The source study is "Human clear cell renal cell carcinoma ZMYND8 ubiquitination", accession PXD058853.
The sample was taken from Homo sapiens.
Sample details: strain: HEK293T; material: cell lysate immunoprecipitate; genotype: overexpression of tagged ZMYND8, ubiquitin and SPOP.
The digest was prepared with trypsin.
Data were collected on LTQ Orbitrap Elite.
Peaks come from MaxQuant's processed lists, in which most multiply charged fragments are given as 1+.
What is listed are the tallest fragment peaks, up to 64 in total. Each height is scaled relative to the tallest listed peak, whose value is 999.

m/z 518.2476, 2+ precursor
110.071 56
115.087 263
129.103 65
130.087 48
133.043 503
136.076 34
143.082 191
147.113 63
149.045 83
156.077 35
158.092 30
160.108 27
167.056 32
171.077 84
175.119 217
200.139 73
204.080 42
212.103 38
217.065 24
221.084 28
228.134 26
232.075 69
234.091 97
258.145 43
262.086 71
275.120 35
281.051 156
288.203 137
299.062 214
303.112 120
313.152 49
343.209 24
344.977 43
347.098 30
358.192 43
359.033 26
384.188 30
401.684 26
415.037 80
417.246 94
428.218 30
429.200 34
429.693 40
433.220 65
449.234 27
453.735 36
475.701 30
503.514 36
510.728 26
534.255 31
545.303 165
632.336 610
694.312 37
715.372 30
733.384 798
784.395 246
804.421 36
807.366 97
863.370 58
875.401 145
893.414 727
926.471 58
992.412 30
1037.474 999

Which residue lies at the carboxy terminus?
R = arginine.

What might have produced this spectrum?
AAC[Carbamidomethyl]TSQELR, 99%

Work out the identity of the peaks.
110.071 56 none
115.087 263 a(2)
129.103 65 none
130.087 48 none
133.043 503 immonium C(cam)
136.076 34 none
143.082 191 b(2)
147.113 63 none
149.045 83 none
156.077 35 none
158.092 30 y(1)-17
160.108 27 none
167.056 32 none
171.077 84 none
175.119 217 y(1)
200.139 73 none
204.080 42 int. AC[Carbamidomethyl]-28
212.103 38 none
217.065 24 none
221.084 28 none
228.134 26 none
232.075 69 int. AC[Carbamidomethyl]
234.091 97 int. C[Carbamidomethyl]T-28
258.145 43 none
262.086 71 int. C[Carbamidomethyl]T
275.120 35 a(3)
281.051 156 none
288.203 137 y(2)
299.062 214 none
303.112 120 b(3)
313.152 49 none
343.209 24 none
344.977 43 none
347.098 30 none
358.192 43 y(6)-18(2+)
359.033 26 none
384.188 30 none
401.684 26 none
415.037 80 none
417.246 94 y(3)
428.218 30 none
429.200 34 none
429.693 40 none
433.220 65 none
449.234 27 none
453.735 36 none
475.701 30 none
503.514 36 none
510.728 26 none
534.255 31 none
545.303 165 y(4)
632.336 610 y(5)
694.312 37 none
715.372 30 y(6)-18
733.384 798 y(6)
784.395 246 none
804.421 36 none
807.366 97 none
863.370 58 none
875.401 145 y(7)-18
893.414 727 y(7)
926.471 58 none
992.412 30 none
1037.474 999 none

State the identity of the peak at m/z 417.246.
Ion: y(3). m/z: 417.246. Corresponds to the last 3 residues (ELR), charge 1+.

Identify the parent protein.
RNA-binding protein 14 (RBM14, Q96PK6), residues 88 to 96.

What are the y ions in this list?
y1, y2, y3, y4, y5, y6 and y7.

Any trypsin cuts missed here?
It has none.